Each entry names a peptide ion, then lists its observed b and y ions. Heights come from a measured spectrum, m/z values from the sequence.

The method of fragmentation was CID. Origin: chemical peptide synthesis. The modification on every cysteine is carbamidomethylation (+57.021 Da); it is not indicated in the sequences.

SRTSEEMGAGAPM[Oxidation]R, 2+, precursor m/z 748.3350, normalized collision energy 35
561.263 | 50% = b5,
690.305 | 100% = b6,
806.365 | 50% = y8,
935.407 | 50% = y9,
1077.463 | 100% = b11

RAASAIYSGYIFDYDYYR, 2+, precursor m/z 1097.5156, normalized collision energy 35
457.252 | 1% = b5,
501.246 | 48% = y3,
570.336 | 3% = b6,
616.273 | 2% = y4,
733.399 | 3% = b7,
779.336 | 83% = y5,
820.431 | 3% = b8,
877.453 | 5% = b9,
894.363 | 3% = y6,
1040.516 | 6% = b10,
1041.431 | 6% = y7,
1153.600 | 8% = b11,
1154.515 | 5% = y8,
1300.668 | 6% = b12,
1317.579 | 4% = y9,
1374.600 | 5% = y10,
1415.695 | 100% = b13,
1461.632 | 5% = y11,
1578.759 | 3% = b14,
1624.695 | 4% = y12,
1693.786 | 47% = b15,
1737.780 | 1% = y13,
1856.849 | 3% = b16,
1966.886 | 1% = y16

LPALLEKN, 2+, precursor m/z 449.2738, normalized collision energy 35
133.061 | 3% = y1,
211.144 | 8% = b2,
261.156 | 5% = y2,
282.181 | 10% = b3,
344.205 | 2% = y6++,
383.247 | 22% = b7++,
390.198 | 8% = y3,
392.732 | 100% = y7++,
395.265 | 10% = b4,
503.282 | 19% = y4,
508.349 | 7% = b5,
616.366 | 10% = y5,
637.392 | 6% = b6,
687.404 | 25% = y6,
765.487 | 15% = b7,
784.456 | 11% = y7

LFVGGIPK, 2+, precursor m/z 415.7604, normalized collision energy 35
244.166 | 6% = y2,
261.160 | 48% = b2,
359.218 | 1% = y7++,
360.228 | 8% = b3,
471.293 | 22% = y5,
570.361 | 100% = y6,
587.355 | 4% = b6,
717.429 | 6% = y7

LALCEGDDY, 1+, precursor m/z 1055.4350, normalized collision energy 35
458.243 | 5% = b4,
469.157 | 1% = y4,
587.286 | 12% = b5,
598.199 | 13% = y5,
644.307 | 6% = b6,
758.230 | 47% = y6,
759.334 | 41% = b7,
871.314 | 50% = y7,
874.361 | 100% = b8,
942.351 | 3% = y8

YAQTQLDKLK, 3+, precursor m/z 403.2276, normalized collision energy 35
130.602 | 2% = y2++,
147.113 | 5% = y1,
194.650 | 7% = y3++,
235.108 | 25% = b2,
252.163 | 2% = y4++,
260.197 | 1% = y2,
308.705 | 6% = y5++,
363.166 | 5% = b3,
372.734 | 3% = y6++,
388.292 | 11% = y3,
423.258 | 25% = y7++,
464.214 | 3% = b4,
487.287 | 97% = y8++,
503.319 | 13% = y4,
522.806 | 100% = y9++,
531.285 | 2% = b9++,
592.273 | 7% = b5,
616.403 | 9% = y5,
744.461 | 1% = y6,
845.509 | 2% = y7